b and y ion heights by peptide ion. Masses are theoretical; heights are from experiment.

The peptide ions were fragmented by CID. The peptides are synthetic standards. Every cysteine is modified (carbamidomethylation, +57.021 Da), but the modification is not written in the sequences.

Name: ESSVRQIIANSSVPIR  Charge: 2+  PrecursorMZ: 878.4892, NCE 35
288.203,0.3 y2+
304.114,0.2 b3+
385.256,11.5 y3+
403.182,0.3 b4+
422.238,0.2 y8++
457.259,0.5 b8++
478.780,0.4 y9++
484.324,3.5 y4+
535.322,0.4 y10++
549.799,0.7 b10++
559.283,6.8 b5+
571.356,4.1 y5+
593.315,1.1 b11++
599.351,0.4 y11++
658.388,6.2 y6+
677.402,2.3 y12++
686.365,0.5 b13++
687.342,2.7 b6+
726.936,5.6 y13++
734.891,0.6 b14++
770.452,5.4 y14++
772.431,9.8 y7+
791.433,1.2 b15++
800.426,4.1 b7+
813.968,100.0 y15++
843.468,23.0 y8+
913.510,5.4 b8+
956.552,25.1 y9+
984.547,3.8 b9+
1069.636,15.5 y10+
1098.590,3.5 b10+
1185.622,1.6 b11+
1197.695,22.9 y11+
1272.654,4.6 b12+
1353.796,5.0 y12+
1371.723,24.2 b13+
1452.865,1.3 y13+
1468.775,0.3 b14+
1539.897,0.1 y14+
1581.859,9.9 b15+
1626.929,0.1 y15+

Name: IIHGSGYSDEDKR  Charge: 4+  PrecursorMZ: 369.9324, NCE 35
140.085,0.4 y3+++
152.111,3.2 y2++
175.119,2.7 y1+
182.621,0.8 b3++
183.099,0.6 y4+++
209.624,8.0 y3++
211.132,0.2 b4++
227.175,1.6 b2+
250.452,0.5 y6+++
254.648,0.6 b5++
274.145,6.2 y4++
283.158,0.3 b6++
303.214,3.7 y2+
304.807,2.3 y7+++
323.814,1.0 y8+++
331.659,2.8 y5++
364.234,2.8 b3+
364.690,1.0 b7++
375.175,4.4 y6++
408.206,0.2 b8++
417.518,21.4 y11+++
421.256,0.4 b4+
434.870,0.5 b12+++
455.213,100.0 y12+++
456.707,7.9 y7++
465.719,4.3 b9++
485.217,10.1 y8++
508.288,0.7 b5+
528.733,2.1 y9++
530.241,1.8 b10++
547.283,1.6 y4+
557.244,8.1 y10++
565.309,1.0 b6+
587.754,1.1 b11++
625.773,0.9 y11++
662.310,0.5 y5+
728.373,0.9 b7+
749.342,0.5 y6+
815.405,0.6 b8+
912.406,0.1 y7+
930.432,0.4 b9+
1059.474,0.1 b10+

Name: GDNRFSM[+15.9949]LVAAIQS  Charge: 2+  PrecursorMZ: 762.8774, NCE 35
234.108,5.4 y2+
287.099,0.2 b3+
347.193,7.0 y3+
418.230,3.6 y4+
443.200,1.1 b4+
469.213,0.7 b8++
489.267,10.4 y5+
518.748,3.2 b9++
554.266,19.9 b10++
588.335,6.6 y6+
589.785,100.0 b11++
590.268,100.0 b5+
646.327,75.1 b12++
676.853,1.3 y12++
677.300,2.0 b6+
701.419,10.0 y7+
710.356,33.7 b13++
734.367,24.8 y13++
824.336,2.7 b7+
848.455,1.1 y8+
935.487,1.3 y9+
937.420,4.6 b8+
1036.488,42.4 b9+
1082.555,0.6 y10+
1107.525,21.5 b10+
1178.562,33.1 b11+
1238.656,0.1 y11+
1291.646,44.1 b12+
1467.726,0.1 y13+

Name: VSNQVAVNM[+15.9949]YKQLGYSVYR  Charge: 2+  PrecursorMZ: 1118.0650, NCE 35
338.182,7.3 y2+
429.209,12.1 b4+
437.251,7.3 y3+
524.283,36.5 y4+
528.278,10.7 b5+
557.306,1.2 y9++
599.315,10.9 b6+
625.814,2.5 b11++
687.346,17.4 y5+
689.843,0.8 b12++
698.383,19.0 b7+
712.356,9.6 y11++
744.367,80.7 y6+
746.385,7.4 b13++
769.377,5.7 y12++
812.426,14.9 b8+
856.427,5.9 b15++
857.452,67.3 y7+
959.461,35.9 b9+
967.993,4.1 y16++
985.510,100.0 y8+
1025.015,52.1 y17++
1031.009,3.1 b18++
1113.605,8.8 y9+
1122.525,3.7 b10+
1250.620,7.4 b11+
1276.668,39.1 y10+
1378.678,17.8 b12+
1423.704,15.2 y11+
1491.762,10.6 b13+
1537.747,59.6 y12+
1548.784,4.8 b14+
1636.815,22.9 y13+
1707.852,30.6 y14+
1798.879,1.7 b16+
1897.948,1.9 b17+

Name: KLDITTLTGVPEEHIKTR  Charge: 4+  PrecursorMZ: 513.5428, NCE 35
173.120,0.1 y4+++
175.119,0.8 y1+
179.110,0.1 b3++
242.186,0.3 b2+
259.176,0.3 y4++
276.167,0.2 y2+
286.176,0.3 b5++
304.835,0.2 y7+++
327.706,2.0 y5++
336.700,0.2 b6++
337.186,16.6 y8+++
357.213,0.7 b3+
370.208,1.8 y9+++
389.216,1.4 y10+++
392.227,4.3 y6++
393.242,2.5 b7++
404.262,0.8 y3+
422.898,11.7 y11+++
470.297,3.9 b4+
472.277,3.2 b9++
494.275,2.4 y13+++
505.275,100.0 y8++
512.275,0.1 b14+++
517.346,0.5 y4+
521.811,8.2 b10++
554.809,4.8 y9++
570.337,0.5 b11++
571.345,1.6 b5+
583.320,19.0 y10++
592.668,0.5 b16+++
603.995,0.5 y16+++
626.351,1.2 b17+++
633.844,26.1 y11++
634.858,6.3 b12++
641.690,2.6 y17+++
654.405,3.3 y5+
672.393,5.5 b6+
690.386,2.2 y12++
699.380,0.3 b13++
740.910,0.8 y13++
783.447,0.7 y6+
785.477,6.4 b7+
791.433,0.1 y14++
824.451,0.2 b15++
886.524,1.0 b8+
888.499,0.3 b16++
905.489,0.1 y16++
912.490,0.4 y7+
943.546,5.6 b9+
1009.543,0.1 y8+
1042.614,0.9 b10+
1108.611,0.1 y9+
1139.667,0.1 b11+
1165.632,0.1 y10+
1266.680,0.1 y11+
1379.764,0.1 y12+

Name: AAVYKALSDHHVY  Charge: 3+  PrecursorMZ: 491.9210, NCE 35
143.081,6.9 b2+
182.081,34.9 y1+
209.608,0.8 y3++
242.150,6.0 b3+
267.158,0.7 b5++
278.137,5.3 y4++
281.150,4.6 y2+
302.676,0.7 b6++
335.651,3.4 y5++
359.218,2.2 b7++
379.167,10.5 y6++
402.734,1.9 b8++
405.213,7.9 b4+
460.248,4.0 b9++
471.227,7.2 y8++
533.308,6.1 b5+
535.275,10.9 y9++
555.267,7.4 y4+
597.307,32.4 b11++
604.345,8.1 b6+
616.807,44.1 y10++
646.841,100.0 b12++
666.341,80.7 y11++
670.294,5.5 y5+
701.859,28.2 y12++
717.429,2.8 b7+
757.326,7.2 y6+
804.461,1.1 b8+
870.410,2.4 y7+
919.488,2.2 b9+
941.448,3.2 y8+
1056.547,0.7 b10+
1069.542,0.5 y9+